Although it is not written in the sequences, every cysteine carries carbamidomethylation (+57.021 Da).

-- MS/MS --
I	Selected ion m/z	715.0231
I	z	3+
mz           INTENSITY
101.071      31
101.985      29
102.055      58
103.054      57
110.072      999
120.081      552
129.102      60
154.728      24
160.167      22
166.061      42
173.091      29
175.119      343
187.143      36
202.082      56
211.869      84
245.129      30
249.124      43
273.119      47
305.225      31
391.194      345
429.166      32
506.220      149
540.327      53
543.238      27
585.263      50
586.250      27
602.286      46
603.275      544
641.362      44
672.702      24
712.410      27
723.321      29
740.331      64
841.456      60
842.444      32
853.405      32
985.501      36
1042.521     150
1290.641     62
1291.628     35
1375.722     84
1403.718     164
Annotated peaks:
* 110.07 = Imm-H
* 120.08 = b_2-NH3^2
* 603.28 = y_5
* 391.19 = y_3
* 175.12 = y_1
* 1403.72 = b_14
* 1042.52 = b_11
* 506.22 = y_4
* 1375.72 = a_14
* 740.33 = y_6
* 1290.64 = b_13
* 841.46 = b_8
* 102.06 = Imm-E
* 202.08 = int(SGG)
* 540.33 = b_5
* 585.26 = y_5-H2O
* 273.12 = y_2-NH3
* 641.36 = b_6
* 249.12 = int(FT)
* 985.50 = b_10
* 853.41 = y_7
* 101.07 = Imm-Q
* 173.09 = int(TA)
* 586.25 = y_5-NH3
* 712.41 = b_7
Peptide candidates:
  RVQGVTAESGGFTIHPN[+0.9840]TDR, 0.99
Formula: C90H143N29O32 | Error: +1.0 ppm | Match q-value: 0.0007 | Neutral mass: 2142.047 Da

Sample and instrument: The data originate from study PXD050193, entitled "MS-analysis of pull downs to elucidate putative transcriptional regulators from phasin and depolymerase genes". Sampled organism(s): Cupriavidus necator H16. Promoter pull-down assays with crude protein extracts of a Ralstonia eutropha (Cupriavidus necator) H16-derived PHA copolymer-producing strain were used to find putative transcriptional regulators of the phasin gene phaP1 and the depolymerase genes phaZ3 and phaZ5. Extracts came from the growth phase (24 h, basal PHA) and the PHA-accumulation phase (72 h) on canola oil. Experimental condition: strain: Re2058/pCB113 (derived from H16); material: promoter pull-down eluate from crude protein extract; medium: mineral salts medium with canola oil and urea; treatment: promoter DNA pull-down. Cleaved with trypsin. The measurements were made on Q Exactive HF. The software merged each recognised isotope cluster into one peak at charge 1.